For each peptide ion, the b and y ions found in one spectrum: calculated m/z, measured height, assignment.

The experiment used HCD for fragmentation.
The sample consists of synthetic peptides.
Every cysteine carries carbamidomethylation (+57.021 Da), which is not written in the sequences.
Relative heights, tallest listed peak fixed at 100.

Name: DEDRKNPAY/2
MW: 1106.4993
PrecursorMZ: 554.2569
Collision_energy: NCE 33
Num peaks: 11
182.081 77 y_1
245.077 19 b_2
350.171 39 y_3
379.675 37 b_6++
428.201 48 b_7++
432.222 26 y_7++
463.720 72 b_8++
496.743 22 y_8++
644.300 34 b_5
758.343 100 b_6
926.433 21 b_8

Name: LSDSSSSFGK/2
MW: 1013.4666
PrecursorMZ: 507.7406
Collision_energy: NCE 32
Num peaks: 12
147.113 22 y_1
201.123 45 b_2
204.134 21 y_2
316.150 6 b_3
351.203 16 y_3
403.182 2 b_4
438.235 13 y_4
525.267 17 y_5
612.299 30 y_6
699.331 42 y_7
814.358 84 y_8
901.390 100 y_9

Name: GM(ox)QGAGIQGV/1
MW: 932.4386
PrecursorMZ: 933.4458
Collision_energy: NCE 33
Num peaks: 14
118.086 23 y_1
205.064 53 b_2
303.166 100 y_3
333.123 87 b_3
390.144 55 b_4
416.250 11 y_4
461.181 67 b_5
473.272 11 y_5
518.203 61 b_6
544.309 10 y_6
601.330 11 y_7
631.287 66 b_7
729.389 16 y_8
759.345 22 b_8

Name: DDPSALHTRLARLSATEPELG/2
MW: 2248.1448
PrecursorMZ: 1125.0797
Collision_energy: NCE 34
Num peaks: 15
189.123 1 y_2
415.146 1 b_4
415.219 7 y_4
486.183 1 b_5
589.302 1 b_11++
599.267 1 b_6
667.352 1 b_12++
736.326 1 b_7
825.950 1 y_15++
882.492 1 y_16++
917.974 5 b_17++
1010.053 100 y_19++
1031.022 2 b_19++
1067.566 6 y_20++
1256.684 1 y_12

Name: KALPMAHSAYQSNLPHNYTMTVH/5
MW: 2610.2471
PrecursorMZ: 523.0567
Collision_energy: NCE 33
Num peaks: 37
156.077 100 y_1
178.600 1 y_3++
200.139 8 b_2
244.120 1 y_4++
255.145 11 y_2
294.644 1 y_5++
313.223 10 b_3
356.193 11 y_3
367.171 1 y_9+++
375.210 7 b_7++
400.206 1 b_11+++
410.276 1 b_4
418.726 12 b_8++
429.217 1 b_12+++
454.245 26 b_9++
467.231 1 b_13+++
487.233 11 y_4
501.727 13 y_8++
504.926 1 b_14+++
535.776 17 b_10++
537.277 1 b_15+++
550.253 27 y_9++
588.281 4 y_5
599.805 6 b_11++
606.795 2 y_10++
612.354 3 b_6
620.977 1 b_17+++
643.322 2 b_12++
663.817 2 y_11++
700.343 3 b_13++
707.333 3 y_12++
749.413 2 b_7
751.344 2 y_6
865.387 5 y_7
907.482 2 b_9
1002.446 1 y_8
1099.499 1 y_9

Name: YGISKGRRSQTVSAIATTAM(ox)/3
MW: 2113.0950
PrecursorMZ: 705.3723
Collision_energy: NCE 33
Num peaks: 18
166.053 100 y_1
221.092 1 b_2
237.090 51 y_2
334.176 1 b_3
338.138 10 y_3
439.186 4 y_4
510.223 1 y_5
606.325 2 b_6
667.370 2 b_12++
710.886 2 b_13++
746.405 30 b_14++
802.947 44 b_15++
838.466 49 b_16++
847.454 1 y_16++
888.989 20 b_17++
939.513 24 b_18++
975.032 37 b_19++
976.023 9 y_19++

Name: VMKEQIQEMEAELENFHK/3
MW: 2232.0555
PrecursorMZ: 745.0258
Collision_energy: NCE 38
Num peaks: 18
147.113 80 y_1
231.116 12 b_2
284.172 100 y_2
431.240 34 y_3
488.254 34 b_4
493.752 9 b_8++
545.283 74 y_4
616.312 38 b_5
674.326 67 y_5
729.396 35 b_6
787.410 88 y_6
916.452 44 y_7
986.498 22 b_8
987.489 84 y_8
1116.532 36 y_9
1117.538 13 b_9
1247.573 12 y_10
1376.615 8 y_11

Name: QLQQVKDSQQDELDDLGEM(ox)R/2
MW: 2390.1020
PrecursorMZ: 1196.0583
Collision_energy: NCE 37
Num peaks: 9
175.119 41 y_1
242.150 54 b_2
322.154 21 y_2
370.208 100 b_3
498.267 29 b_4
597.336 21 b_5
621.302 58 y_5
736.329 32 y_6
851.356 18 y_7

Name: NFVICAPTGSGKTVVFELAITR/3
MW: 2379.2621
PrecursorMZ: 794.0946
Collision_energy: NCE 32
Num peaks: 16
175.119 22 y_1
262.119 46 b_2
361.187 43 b_3
702.414 16 y_6
838.473 100 y_16++
849.483 31 y_7
873.991 27 y_17++
948.551 19 y_8
954.006 57 y_18++
996.517 11 b_19++
1010.548 31 y_19++
1047.620 14 y_9
1060.083 20 y_20++
1148.667 25 y_10
1333.784 11 y_12
1675.938 15 y_16

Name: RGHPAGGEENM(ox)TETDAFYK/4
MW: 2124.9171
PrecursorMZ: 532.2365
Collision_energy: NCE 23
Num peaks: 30
147.113 8 y_1
224.624 1 b_4++
260.143 12 b_5++
288.654 1 b_6++
310.176 9 y_2
317.164 2 b_7++
335.821 6 b_10+++
351.189 24 b_3
372.682 3 y_6++
381.686 9 b_8++
384.833 52 b_11+++
418.516 11 b_12+++
437.203 3 y_7++
446.207 26 b_9++
457.245 5 y_3
461.530 1 b_13+++
487.727 5 y_8++
495.213 7 b_14+++
503.228 100 b_10++
561.245 7 y_9++
576.746 30 b_11++
618.266 9 y_10++
627.270 7 b_12++
643.309 13 y_5
691.791 3 b_13++
744.356 56 y_6
799.829 3 b_15++
835.347 3 b_16++
873.399 35 y_7
974.447 34 y_8

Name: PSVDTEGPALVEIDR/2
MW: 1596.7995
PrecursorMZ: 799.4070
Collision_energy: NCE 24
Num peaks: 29
175.119 10 y_1
185.092 15 b_2
284.160 14 b_3
290.146 7 y_2
399.187 43 b_4
403.230 8 y_3
500.235 13 b_5
532.273 20 y_4
600.317 1 y_11++
629.278 37 b_6
631.341 20 y_5
686.299 14 b_7
707.365 7 y_13++
744.425 9 y_6
750.881 3 y_14++
815.462 3 y_7
854.389 5 b_9
912.515 59 y_8
967.473 11 b_10
969.536 100 y_9
1066.542 12 b_11
1098.579 34 y_10
1195.584 4 b_12
1199.627 32 y_11
1308.668 2 b_13
1314.654 32 y_12
1413.722 10 y_13
1423.695 5 b_14
1500.754 6 y_14